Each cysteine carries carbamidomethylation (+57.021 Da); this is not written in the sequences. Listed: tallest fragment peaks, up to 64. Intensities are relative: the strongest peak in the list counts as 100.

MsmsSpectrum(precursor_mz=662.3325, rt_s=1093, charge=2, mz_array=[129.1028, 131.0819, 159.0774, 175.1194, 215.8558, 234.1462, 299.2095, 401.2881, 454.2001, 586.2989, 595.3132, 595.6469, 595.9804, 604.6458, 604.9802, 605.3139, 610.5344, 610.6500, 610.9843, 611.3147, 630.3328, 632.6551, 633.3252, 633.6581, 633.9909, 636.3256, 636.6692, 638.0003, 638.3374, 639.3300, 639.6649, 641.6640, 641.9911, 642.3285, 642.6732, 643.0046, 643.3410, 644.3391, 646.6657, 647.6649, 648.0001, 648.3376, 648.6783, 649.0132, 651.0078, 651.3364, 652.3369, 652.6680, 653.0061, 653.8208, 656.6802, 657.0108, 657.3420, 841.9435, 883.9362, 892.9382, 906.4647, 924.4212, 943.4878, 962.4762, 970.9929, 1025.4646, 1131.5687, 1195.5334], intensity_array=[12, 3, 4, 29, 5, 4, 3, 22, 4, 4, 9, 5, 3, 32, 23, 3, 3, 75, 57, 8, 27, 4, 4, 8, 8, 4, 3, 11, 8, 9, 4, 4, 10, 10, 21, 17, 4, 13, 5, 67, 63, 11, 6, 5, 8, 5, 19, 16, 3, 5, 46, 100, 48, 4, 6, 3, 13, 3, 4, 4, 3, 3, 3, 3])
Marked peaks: 129.1028 y1-H2O; 234.1462 y2; 299.2095 b3; 454.2001 y8-NH3++; 630.3328 precursor-CH4SO++; 644.3391 y6-CH4SO; 653.8208 precursor-NH3++; 924.4212 y8; 943.4878 b9; 1025.4646 y9; 1131.5687 y11-CH4SO
Candidate: KGITSEQQAM(+15.99)SK (good, 90%)
Theoretical neutral mass: 1322.6500 Da | Error: +0.3 ppm | Intensity explained: 9% | Cleavages seen: 4 of 11 | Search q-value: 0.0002 | Protein match: 1,3-beta-glucan synthase (Esi_0338_0032, D7FY26) | Location: 1196-1207 | Taxon: Ectocarpus siliculosus | Order not shown by the fragments: K1-I3, S5-A9, S11-K12

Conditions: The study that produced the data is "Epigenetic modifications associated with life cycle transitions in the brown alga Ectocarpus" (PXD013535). This sample is of Ectocarpus siliculosus origin. Sample details: strain: Ec32; material: histones from isolated nuclei; extract: acid-extracted histones, SDS-PAGE gel band, protease digest. enzyme=trypsin. The peptide ions were fragmented by HCD; the mass spectrometer was Q Exactive HF-X.